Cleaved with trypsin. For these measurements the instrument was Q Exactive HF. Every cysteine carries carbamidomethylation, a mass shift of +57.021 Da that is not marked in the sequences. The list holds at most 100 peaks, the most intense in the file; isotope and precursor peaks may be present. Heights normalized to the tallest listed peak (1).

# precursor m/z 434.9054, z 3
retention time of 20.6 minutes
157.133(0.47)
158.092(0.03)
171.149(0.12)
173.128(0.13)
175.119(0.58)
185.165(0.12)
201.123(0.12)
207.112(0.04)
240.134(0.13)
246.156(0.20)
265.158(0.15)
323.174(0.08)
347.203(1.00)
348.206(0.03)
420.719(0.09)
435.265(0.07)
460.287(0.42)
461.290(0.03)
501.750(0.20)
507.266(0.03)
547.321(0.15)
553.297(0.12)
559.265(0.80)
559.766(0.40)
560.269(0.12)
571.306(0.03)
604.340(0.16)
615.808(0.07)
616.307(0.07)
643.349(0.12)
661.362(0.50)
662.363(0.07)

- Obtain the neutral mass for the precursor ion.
  1301.694 Da, which is the difference m/z − 1.00728 multiplied by 3.

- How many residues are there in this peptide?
  A total of 13 residues.

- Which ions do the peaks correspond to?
  158.092 is y1-NH3 | 173.128 is int. SL-CO | 175.119 is y1 | 201.123 is int. SL | 240.134 is b2-H2O | 246.156 is y2 | 265.158 is y5-H2O++ | 347.203 is y3 | 348.206 is y3 isotope | 460.287 is y4 | 461.290 is y4 isotope | 547.321 is y5 | 553.297 is b5-H2O | 571.306 is b5 | 604.340 is y6 | 643.349 is y7-H2O | 661.362 is y7 | 662.363 is y7 isotope

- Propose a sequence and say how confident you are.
  - EKIEAAGGSLTAR - 99%